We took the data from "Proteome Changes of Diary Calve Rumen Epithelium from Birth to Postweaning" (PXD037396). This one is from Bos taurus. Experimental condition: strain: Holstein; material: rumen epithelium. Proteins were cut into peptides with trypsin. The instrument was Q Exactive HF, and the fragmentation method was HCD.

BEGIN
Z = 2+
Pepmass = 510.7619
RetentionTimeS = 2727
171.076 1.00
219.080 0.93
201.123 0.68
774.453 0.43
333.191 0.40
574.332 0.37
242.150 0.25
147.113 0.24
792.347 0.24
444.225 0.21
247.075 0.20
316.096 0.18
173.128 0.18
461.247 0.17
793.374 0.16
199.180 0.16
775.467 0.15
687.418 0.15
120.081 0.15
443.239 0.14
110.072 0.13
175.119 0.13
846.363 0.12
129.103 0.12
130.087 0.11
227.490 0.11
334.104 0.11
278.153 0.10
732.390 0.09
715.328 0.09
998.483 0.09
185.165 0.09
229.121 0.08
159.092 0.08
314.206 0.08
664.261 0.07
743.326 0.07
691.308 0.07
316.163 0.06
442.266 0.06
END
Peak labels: 147.113 (y(1)+ +K) | 333.191 (y(2)+ +W) | 461.247 (y(3)+ +Q) | 574.332 (y(4)+ +I) | 687.418 (y(5)+ +I) | 774.453 (y(6)+ +S) | 247.075 (b(2)+ +DM) | 334.104 (b(3)+ +S) | 129.103 (y(1)-H2O+) | 130.087 (y(1)-NH3+) | 316.163 (y(2)-NH3+) | 443.239 (y(3)-H2O+) | 444.225 (y(3)-NH3+) | 316.096 (b(3)-H2O+) | 219.080 (a(2)+) | 173.128 (SI-CO internal) | 201.123 (SI internal) | 242.150 (IQ internal) | 314.206 (SII internal) | 442.266 (SIIQ internal) | 159.092 (immonium W)
Best hit: DMSIIQWK [0.99]
Formula: C46H73N11O13S; Error: -1.7 ppm; Share of listed intensity explained: 63%; Backbone bonds with an ion: 6 of 7; Source protein: Echinoderm microtubule-associated protein-like 4 (EML4, A0AAA9S0H3); Position in protein: 884-891; Organism: Bos taurus; Neutral mass: 1019.509 Da; Order not fixed by the main ion series: D1-M2